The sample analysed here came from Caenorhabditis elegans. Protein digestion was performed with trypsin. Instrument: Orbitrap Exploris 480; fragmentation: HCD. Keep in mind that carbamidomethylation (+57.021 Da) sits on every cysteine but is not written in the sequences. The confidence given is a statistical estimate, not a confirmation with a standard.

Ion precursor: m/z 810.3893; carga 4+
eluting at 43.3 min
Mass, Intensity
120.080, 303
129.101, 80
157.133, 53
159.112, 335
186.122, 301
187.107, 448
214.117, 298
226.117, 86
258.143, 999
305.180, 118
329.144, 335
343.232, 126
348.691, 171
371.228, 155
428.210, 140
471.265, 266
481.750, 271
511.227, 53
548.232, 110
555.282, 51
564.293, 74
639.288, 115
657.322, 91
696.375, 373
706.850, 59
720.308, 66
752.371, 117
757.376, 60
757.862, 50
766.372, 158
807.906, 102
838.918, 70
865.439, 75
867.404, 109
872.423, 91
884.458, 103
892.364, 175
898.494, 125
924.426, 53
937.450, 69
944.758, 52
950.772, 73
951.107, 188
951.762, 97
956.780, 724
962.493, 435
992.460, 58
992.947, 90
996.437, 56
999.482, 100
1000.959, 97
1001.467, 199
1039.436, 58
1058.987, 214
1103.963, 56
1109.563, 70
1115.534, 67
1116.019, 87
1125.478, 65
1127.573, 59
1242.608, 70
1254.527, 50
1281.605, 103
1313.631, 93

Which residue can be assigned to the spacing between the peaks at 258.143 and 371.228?
gap=113.085; residue=leucine or isoleucine (L/I); residue mass=113.084

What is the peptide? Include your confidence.
SVALPPGMQQIDEEETTVADKDSTPQPQAR, 0.90

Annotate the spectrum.
159.112 [a2] | 187.107 [b2] | 226.117 [int. PQ] | 258.143 [b3] | 343.232 [a4] | 348.691 [y6^2] | 371.228 [b4] | 471.265 [y4] | 511.227 [int. PPGMQ] | 555.282 [y10-H2O^2] | 564.293 [y10^2] | 639.288 [int. PPGMQQ] | 657.322 [y12^2] | 696.375 [y6] | 706.850 [y13^2] | 757.376 [y14^2] | 807.906 [y15^2] | 872.423 [y16^2] | 884.458 [y8] | 924.426 [y25^3] | 956.780 [y26^3] | 992.460 [y18-H2O^2] | 992.947 [y18-NH3^2] | 999.482 [y9] | 1001.467 [y18^2] | 1058.987 [y19^2] | 1109.563 [y10-H2O] | 1115.534 [y20^2] | 1127.573 [y10] | 1242.608 [y11] | 1313.631 [y12]

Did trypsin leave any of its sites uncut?
1 left uncut: after K21.